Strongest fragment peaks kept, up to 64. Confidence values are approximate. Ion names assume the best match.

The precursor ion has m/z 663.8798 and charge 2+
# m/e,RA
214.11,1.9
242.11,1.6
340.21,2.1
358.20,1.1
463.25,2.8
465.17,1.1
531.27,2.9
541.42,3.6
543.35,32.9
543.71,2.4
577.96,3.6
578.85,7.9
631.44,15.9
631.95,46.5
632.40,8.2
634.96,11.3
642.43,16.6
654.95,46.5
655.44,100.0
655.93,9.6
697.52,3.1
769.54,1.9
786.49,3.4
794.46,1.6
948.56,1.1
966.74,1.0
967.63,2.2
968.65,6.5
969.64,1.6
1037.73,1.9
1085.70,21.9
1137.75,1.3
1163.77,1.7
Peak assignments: 340.21 = y_6-H2O²⁺, 541.42 = y_5, 543.35 = y_9²⁺, 654.95 = prec-H2O²⁺, 697.52 = y_6, 786.49 = b_6, 1085.70 = y_9
Candidate sequences:
#1 QLPYQRPPLSK: 0.90
Calculated mass: 1325.7456 Da; Mass error: -0.4 ppm; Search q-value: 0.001; Protein match: Pyridine nucleotide-disulfide oxidoreductase (BAE27_09855, A0A1E7YLH1); Location: 60-70; Precursor neutral mass: 1325.745 Da; Residues the ladder does not order: Q1-L2, P3-Q5, P7-K11

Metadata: Sampled organism(s): Acidithiobacillus caldus. Recorded for this sample: material: planktonic cells. The digest was prepared with trypsin. The instrument in this experiment was LTQ Orbitrap Elite. MS2 resolution: low (0.5 m/z tolerance).